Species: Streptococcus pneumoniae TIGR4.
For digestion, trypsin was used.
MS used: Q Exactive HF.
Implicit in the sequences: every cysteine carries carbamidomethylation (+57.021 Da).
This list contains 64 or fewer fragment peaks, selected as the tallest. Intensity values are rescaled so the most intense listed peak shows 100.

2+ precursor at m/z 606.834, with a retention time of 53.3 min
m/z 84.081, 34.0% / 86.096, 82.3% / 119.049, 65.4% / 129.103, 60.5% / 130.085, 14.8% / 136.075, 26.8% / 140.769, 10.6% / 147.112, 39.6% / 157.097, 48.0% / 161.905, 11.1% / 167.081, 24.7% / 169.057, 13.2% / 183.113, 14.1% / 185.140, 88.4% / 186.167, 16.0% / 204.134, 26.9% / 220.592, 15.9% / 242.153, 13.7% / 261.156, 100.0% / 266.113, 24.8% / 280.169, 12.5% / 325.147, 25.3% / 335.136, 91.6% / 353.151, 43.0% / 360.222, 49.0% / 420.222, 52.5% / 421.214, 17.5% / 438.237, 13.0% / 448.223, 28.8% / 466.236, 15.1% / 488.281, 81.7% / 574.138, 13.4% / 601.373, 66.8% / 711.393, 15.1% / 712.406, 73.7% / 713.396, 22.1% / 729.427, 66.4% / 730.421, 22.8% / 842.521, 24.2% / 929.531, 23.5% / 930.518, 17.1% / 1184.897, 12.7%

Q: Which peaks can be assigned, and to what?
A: {"imm. K-NH3": 84.081, "imm. L/I": 86.096, "y1-H2O": 129.103, "y1-NH3": 130.085, "y1": 147.112, "internal VG": 157.097, "y2": 204.134, "y3": 261.156, "b3-H2O": 266.113, "b4-H2O": 353.151, "y4": 360.222, "b5-H2O": 466.236, "y6": 488.281, "y7": 601.373, "y8-NH3": 712.406, "y8": 729.427, "y9": 842.521, "y10": 929.531}

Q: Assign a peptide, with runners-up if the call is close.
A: EGPSIQLGAVGGK
Match probability: 99%
Alternatives: nothing close

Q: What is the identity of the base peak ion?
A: m/z: 261.156 | Ion: y3 | Description: the last 3 residues (GGK), charge 1+

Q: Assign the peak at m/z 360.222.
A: Peak at m/z 360.222, assigned y4: the last 4 residues (VGGK), charge 1+.